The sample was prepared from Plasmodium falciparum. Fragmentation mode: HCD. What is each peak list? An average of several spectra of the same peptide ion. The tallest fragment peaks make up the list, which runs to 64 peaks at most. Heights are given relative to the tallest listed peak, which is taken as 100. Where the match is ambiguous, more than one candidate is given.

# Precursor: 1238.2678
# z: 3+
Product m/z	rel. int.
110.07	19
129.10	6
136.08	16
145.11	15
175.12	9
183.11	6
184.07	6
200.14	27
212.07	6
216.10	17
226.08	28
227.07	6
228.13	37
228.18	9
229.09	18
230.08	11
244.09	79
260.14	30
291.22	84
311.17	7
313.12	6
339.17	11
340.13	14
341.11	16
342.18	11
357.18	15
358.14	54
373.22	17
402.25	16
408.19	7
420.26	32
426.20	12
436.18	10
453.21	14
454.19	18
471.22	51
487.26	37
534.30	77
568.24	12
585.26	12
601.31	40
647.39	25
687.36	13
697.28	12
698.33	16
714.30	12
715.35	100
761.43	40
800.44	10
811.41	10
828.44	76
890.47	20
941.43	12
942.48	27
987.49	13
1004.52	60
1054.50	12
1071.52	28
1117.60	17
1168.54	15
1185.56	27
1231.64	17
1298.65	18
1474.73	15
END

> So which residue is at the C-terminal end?
Lysine (K).

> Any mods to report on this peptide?
Yes, modified as follows: an iTRAQ 4-plex tag on the N-terminus and an iTRAQ 4-plex tag on K29.

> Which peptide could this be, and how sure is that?
(+144.10)-DINNNINENINENINENINENINENINEK(+144.10)
Certainty: secure

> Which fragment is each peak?
145.11 cleaved tag | 200.14 IN-CO internal | 216.10 NE-CO internal | 226.08 NE-H2O internal | 228.13 IN internal | 229.09 NN internal | 244.09 NE internal | 260.14 b1 | 291.22 y1 | 339.17 INE-H2O internal | 340.13 NEN-H2O internal | 342.18 INN internal | 357.18 INE internal | 358.14 NEN internal | 373.22 b2 | 402.25 y2-H2O | 420.26 y2 | 471.22 NINE internal | 487.26 b3 | 534.30 y3 | 601.31 b4 | 647.39 y4 | 687.36 a5 | 715.35 b5 | 761.43 y5 | 800.44 a6 | 811.41 b6-NH3 | 828.44 b6 | 890.47 y6 | 942.48 b7 | 987.49 y7-NH3 | 1004.52 y7 | 1054.50 b8-NH3 | 1071.52 b8 | 1117.60 y8 | 1168.54 b9-NH3 | 1185.56 b9 | 1231.64 y9 | 1298.65 b10 | 1474.73 y11

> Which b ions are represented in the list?
b1, b2, b3, b4, b5, b6, b7, b8, b9 and b10.

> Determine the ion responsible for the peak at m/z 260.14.
m/z 260.14, ion b1, the first residue (D), charge 1+.

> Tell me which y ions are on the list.
y1, y2, y3, y4, y5, y6, y7, y8, y9 and y11.